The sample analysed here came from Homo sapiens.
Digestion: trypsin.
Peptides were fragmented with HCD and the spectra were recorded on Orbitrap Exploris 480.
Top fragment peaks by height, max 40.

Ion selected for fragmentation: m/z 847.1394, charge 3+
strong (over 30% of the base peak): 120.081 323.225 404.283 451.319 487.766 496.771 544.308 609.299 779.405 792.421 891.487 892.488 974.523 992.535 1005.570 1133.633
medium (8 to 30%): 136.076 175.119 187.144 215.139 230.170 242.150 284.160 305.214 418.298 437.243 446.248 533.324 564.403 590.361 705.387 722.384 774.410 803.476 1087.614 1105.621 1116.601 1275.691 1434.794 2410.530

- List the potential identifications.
  [TMTpro]-VWDSVTLSTLQIIGLGTFER [confident]

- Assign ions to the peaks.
  120.081 imm(F)
175.119 y1
187.144 internal TL-CO
215.139 internal TL
242.150 internal LQ
305.214 tag ion
404.283 b1
590.361 b2
609.299 y5
705.387 b3
722.384 y6
774.410 b4-H2O
779.405 y7
792.421 b4
891.487 b5
892.488 y8
974.523 b6-H2O
992.535 b6
1005.570 y9
1087.614 b7-H2O
1105.621 b7
1116.601 y10-NH3
1133.633 y10
1275.691 b9-H2O
1434.794 y13

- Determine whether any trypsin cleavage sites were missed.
  Zero missed sites.